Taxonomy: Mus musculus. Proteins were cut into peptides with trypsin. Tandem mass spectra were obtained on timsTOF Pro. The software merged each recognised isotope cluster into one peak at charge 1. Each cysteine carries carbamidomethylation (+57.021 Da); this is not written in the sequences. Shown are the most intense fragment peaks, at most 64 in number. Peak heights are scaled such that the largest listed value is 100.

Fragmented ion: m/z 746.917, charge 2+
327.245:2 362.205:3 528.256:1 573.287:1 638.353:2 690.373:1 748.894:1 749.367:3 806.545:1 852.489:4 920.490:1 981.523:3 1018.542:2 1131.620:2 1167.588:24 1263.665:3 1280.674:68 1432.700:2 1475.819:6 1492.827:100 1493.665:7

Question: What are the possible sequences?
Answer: LVLEGEK[hydroxyisobutyryl]YLQSK
Confidence: probable

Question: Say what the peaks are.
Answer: 362.205: y3 | 638.353: y5 | 690.373: y11^2 | 852.489: y6 | 981.523: y7 | 1018.542: b8 | 1131.620: b9 | 1167.588: y9 | 1263.665: y10-NH3 | 1280.674: y10 | 1492.827: precursor

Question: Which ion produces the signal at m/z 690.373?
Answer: mz=690.373; ion=y11^2; description=the last 11 residues (VLEGEKYLQSK), charge 2+

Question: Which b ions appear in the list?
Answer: b8 and b9.

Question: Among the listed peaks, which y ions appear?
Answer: y3, y5, y6, y7, y9, y10 and y11.

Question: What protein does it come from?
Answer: Nesprin-2 (Syne2, Q6ZWQ0), residues 2130 to 2141.